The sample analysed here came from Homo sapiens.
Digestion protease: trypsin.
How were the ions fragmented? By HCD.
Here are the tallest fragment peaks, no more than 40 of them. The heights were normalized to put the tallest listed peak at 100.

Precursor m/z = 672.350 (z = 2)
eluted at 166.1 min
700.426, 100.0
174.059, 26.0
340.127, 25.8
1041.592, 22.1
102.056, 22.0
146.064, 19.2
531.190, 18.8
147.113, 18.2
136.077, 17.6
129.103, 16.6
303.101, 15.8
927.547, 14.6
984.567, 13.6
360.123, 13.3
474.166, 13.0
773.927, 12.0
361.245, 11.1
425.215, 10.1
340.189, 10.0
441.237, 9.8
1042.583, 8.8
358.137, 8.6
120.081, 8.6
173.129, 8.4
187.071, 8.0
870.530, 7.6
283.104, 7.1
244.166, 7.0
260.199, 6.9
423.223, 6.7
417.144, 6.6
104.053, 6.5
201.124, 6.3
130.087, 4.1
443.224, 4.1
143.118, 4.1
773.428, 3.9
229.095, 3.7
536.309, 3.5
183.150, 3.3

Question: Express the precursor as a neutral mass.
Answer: 1342.685 Da, found by subtracting 1.00728 from the m/z and multiplying the difference by 2.

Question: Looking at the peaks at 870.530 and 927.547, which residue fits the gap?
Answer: Gap: 57.017 | Match: glycine (G) | Residue mass: 57.021

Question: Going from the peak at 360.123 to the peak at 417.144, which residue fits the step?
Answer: The step is 57.021; glycine (G) has residue mass 57.021 and matches it.

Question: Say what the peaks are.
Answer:
102.056	immonium E
104.053	immonium M
129.103	y1-H2O
130.087	y1-NH3
146.064	a1
147.113	y1
174.059	b1
187.071	internal EG
229.095	internal GGGG
260.199	y2
303.101	b2
340.189	internal PLE
360.123	b3
361.245	y3
417.144	b4
441.237	internal PLET
474.166	b5
531.190	b6
700.426	y6
870.530	y8
927.547	y9
984.567	y10
1041.592	y11

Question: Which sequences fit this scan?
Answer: [+42.0106]-MEGGGGIPLETLK (99%)

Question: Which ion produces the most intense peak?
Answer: The ion at m/z 700.426 is y6, corresponding to the last 6 residues (PLETLK), charge 1+.

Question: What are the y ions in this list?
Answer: y1, y2, y3, y6, y8, y9, y10 and y11.

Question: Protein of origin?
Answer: ATP synthase subunit C lysine N-methyltransferase (ATPSCKMT, Q6P4H8), residues 1 to 13.